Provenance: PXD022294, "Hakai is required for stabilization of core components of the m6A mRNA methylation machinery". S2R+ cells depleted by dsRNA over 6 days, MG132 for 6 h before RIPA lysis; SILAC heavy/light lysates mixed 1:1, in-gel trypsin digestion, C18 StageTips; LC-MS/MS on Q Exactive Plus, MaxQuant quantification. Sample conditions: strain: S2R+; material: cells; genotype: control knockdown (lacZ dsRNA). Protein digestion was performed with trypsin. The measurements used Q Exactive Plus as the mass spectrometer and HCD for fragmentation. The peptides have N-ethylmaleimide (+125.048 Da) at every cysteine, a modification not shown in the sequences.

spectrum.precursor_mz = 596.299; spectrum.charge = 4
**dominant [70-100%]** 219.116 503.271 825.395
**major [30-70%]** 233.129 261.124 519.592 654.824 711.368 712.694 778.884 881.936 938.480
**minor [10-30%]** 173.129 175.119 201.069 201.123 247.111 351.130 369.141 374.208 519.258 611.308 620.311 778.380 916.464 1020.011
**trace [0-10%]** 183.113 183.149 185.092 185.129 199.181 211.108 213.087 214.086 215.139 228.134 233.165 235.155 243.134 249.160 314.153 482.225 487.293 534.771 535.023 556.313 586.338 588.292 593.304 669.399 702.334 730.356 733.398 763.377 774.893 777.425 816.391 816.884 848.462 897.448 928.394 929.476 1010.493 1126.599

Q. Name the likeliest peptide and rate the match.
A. M[Oxidation]VPYLICLSTDHRIESAHR
Conf.: confident, 99%
Lower-ranked matches: -

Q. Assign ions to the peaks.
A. 173.129 = int LS-CO, 175.119 = y1, 183.113 = b2-CH4SO, 201.123 = int LS, 215.139 = int IE-CO, 219.116 = a2, 233.129 = int PY-CO, 243.134 = int IE, 247.111 = b2, 261.124 = int PY, 374.208 = int PYL, 487.293 = int PYLI, 503.271 = y8(2+), 534.771 = y17(4+), 535.023 = y17(4+) iso1, 556.313 = b5-CH4SO, 588.292 = y14(3+), 611.308 = y10(2+), 620.311 = b5, 654.824 = y11(2+), 669.399 = b6-CH4SO, 711.368 = y12(2+), 712.694 = y17(3+), 733.398 = b6, 816.391 = y13-H2O(2+), 816.884 = y13-NH3(2+), 825.395 = y13(2+), 881.936 = y14(2+), 897.448 = b7-CH4SO, 929.476 = y15-H2O(2+), 938.480 = y15(2+), 1020.011 = y16(2+)